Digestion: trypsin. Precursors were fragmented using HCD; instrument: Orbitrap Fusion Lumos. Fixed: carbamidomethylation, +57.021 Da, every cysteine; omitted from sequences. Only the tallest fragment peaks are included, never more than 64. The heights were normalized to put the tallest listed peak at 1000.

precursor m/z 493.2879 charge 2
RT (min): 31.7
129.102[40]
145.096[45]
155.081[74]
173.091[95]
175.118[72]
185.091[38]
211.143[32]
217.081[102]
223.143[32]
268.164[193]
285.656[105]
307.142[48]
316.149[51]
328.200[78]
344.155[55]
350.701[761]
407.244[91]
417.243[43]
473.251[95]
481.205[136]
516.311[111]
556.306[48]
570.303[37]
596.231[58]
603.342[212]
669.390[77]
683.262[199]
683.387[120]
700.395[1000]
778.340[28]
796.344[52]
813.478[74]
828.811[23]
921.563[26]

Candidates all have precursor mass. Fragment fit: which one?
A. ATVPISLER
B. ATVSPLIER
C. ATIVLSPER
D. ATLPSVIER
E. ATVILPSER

Candidate D.

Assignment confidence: 99%
What each peak is: 700.395: y6 | 350.701: y6^2+ | 603.342: y5 | 268.164: b3-H2O | 516.311: y4 | 173.091: b2 | 407.244: y7^2+ | 155.081: b2-H2O | 813.478: y7 | 175.118: y1 | 145.096: a2 | 417.243: y3 | 185.091: int PS | 211.143: int LP
Another precursor seems to contribute: CLKAPILSDSSCK, 3+, precursor 493.58. Ions: 307.142: y2 | 473.251: b4 | 481.205: y4 | 570.303: b5 | 596.231: y5 | 683.262: y6 | 683.387: b6 | 796.344: y7